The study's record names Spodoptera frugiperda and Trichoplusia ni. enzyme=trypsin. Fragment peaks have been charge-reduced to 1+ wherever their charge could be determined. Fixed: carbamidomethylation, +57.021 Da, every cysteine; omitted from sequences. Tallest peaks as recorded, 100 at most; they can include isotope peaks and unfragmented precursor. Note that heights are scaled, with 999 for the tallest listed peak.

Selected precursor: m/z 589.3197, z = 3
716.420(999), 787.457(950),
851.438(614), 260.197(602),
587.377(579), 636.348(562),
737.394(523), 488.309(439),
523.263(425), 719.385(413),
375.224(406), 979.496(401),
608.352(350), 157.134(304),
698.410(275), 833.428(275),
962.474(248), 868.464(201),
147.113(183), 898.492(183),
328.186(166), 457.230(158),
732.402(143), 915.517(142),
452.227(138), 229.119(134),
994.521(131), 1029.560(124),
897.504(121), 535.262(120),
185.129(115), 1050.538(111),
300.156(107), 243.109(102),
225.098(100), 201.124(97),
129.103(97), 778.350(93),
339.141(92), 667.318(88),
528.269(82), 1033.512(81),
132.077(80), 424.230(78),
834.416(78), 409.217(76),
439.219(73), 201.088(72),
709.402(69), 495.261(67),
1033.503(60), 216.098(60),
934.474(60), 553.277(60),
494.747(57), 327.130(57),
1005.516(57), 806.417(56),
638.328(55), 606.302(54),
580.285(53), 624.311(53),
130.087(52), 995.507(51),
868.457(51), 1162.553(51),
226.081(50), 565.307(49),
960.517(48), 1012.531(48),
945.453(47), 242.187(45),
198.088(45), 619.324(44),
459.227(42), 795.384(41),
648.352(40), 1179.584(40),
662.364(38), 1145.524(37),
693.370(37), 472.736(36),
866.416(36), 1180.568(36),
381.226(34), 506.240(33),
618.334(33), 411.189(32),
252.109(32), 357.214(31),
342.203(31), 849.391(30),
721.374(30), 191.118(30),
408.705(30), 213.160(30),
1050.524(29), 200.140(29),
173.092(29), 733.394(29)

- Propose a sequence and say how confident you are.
  ALSHNITNQAEVIDLK
Estimated confidence: near certain

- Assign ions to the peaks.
  y(1)-18 at 129.103; y(1)-17 at 130.087; y(1) at 147.113; a(2) at 157.134; int(AE-28) at 173.092; b(2) at 185.129; int(TN-18) at 198.088; int(AE) at 201.088; int(LS) at 201.124; int(VI) at 213.160; int(TN) at 216.098; int(SH) at 225.098; int(EV) at 229.119; y(2)-18 at 242.187; int(NQ) at 243.109; int(HN) at 252.109; y(2) at 260.197; int(AEV) at 300.156; int(VID) at 328.186; int(SHN) at 339.141; int(EVI) at 342.203; y(3)-18 at 357.214; y(3) at 375.224; a(4) at 381.226; b(4) at 409.217; int(LSHN) at 452.227; int(EVID) at 457.230; y(4) at 488.309; b(5)-17 at 506.240; b(5) at 523.263; y(5) at 587.377; a(6) at 608.352; b(6)-18 at 618.334; b(6)-17 at 619.324; b(6) at 636.348; y(6)-18 at 698.410; a(7) at 709.402; y(6) at 716.420; b(7)-18 at 719.385; b(7) at 737.394; y(7) at 787.457; b(8)-18 at 833.428; b(8)-17 at 834.416; b(8) at 851.438; y(8)-18 at 897.504; y(8)-17 at 898.492; y(8) at 915.517; b(9)-17 at 962.474; b(9) at 979.496; y(9)-17 at 1012.531; y(9) at 1029.560; b(10)-17 at 1033.503; b(10) at 1050.538; b(11)-17 at 1162.553; b(11) at 1179.584